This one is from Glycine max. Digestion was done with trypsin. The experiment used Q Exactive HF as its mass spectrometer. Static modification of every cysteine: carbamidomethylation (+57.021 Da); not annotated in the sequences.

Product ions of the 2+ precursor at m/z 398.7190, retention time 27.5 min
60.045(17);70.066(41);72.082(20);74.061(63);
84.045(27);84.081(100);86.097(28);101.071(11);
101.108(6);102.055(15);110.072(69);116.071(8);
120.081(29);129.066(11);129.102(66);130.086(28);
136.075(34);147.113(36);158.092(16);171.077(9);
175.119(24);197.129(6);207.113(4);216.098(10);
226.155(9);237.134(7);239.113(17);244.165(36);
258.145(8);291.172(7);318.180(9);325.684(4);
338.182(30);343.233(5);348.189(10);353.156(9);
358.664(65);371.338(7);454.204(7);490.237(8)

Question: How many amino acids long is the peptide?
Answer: 7 residues long.

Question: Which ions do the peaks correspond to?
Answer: {"y1": 147.113, "y2": 244.165, "y3": 343.233, "y5^2": 291.172, "b2": 216.098, "b4": 454.204, "y1-H2O": 129.102, "y1-NH3": 130.086, "y2-H2O": 226.155, "a1": 74.061, "int THV": 338.182, "int NTH": 353.156, "imm(P)": 70.066, "imm(V)": 72.082, "imm(K-NH3)": 84.081, "imm(K)": 101.108, "imm(H)": 110.072}

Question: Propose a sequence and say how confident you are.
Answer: TNTHVPK, 98%

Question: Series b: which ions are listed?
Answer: b2 and b4.

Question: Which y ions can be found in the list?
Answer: y1, y2, y3 and y5.

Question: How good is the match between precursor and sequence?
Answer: From the calculated m/z, 398.7192, an error of -0.6 ppm follows.